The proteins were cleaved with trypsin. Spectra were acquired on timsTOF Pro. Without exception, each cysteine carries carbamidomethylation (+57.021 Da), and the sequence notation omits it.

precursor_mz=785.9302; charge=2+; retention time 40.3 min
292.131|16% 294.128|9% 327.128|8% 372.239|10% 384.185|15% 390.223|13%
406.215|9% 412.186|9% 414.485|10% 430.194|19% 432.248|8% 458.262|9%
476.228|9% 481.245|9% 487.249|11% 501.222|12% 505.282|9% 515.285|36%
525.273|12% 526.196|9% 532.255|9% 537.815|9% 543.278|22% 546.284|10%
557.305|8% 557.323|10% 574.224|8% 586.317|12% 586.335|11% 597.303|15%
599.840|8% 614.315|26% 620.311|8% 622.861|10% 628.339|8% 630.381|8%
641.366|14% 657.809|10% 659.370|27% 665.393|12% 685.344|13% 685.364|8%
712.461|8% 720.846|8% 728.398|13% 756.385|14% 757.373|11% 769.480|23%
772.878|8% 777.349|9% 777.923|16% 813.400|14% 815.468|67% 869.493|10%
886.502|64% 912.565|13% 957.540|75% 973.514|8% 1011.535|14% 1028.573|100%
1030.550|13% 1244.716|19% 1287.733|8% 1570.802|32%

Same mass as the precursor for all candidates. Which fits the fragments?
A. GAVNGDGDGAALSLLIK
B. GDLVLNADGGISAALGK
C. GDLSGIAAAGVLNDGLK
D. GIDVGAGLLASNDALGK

C. Count the b and y ions that match: 0 for A, 0 for B, 14 for C and 0 for D.

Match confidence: near certain, 99%
Fragment assignments: y4 432.25, y5 546.28, y6 659.37, y8 815.47, y9 886.50, y10 957.54, y11 1028.57, y13++ 599.84, b5 430.19, b6 543.28, b7 614.32, b8 685.34, b9 756.39, b10 813.40, y6-H2O 641.37, y11-NH3 1011.54, b5-H2O 412.19, b6-H2O 525.27, a6 515.29, a7 586.32, a9 728.40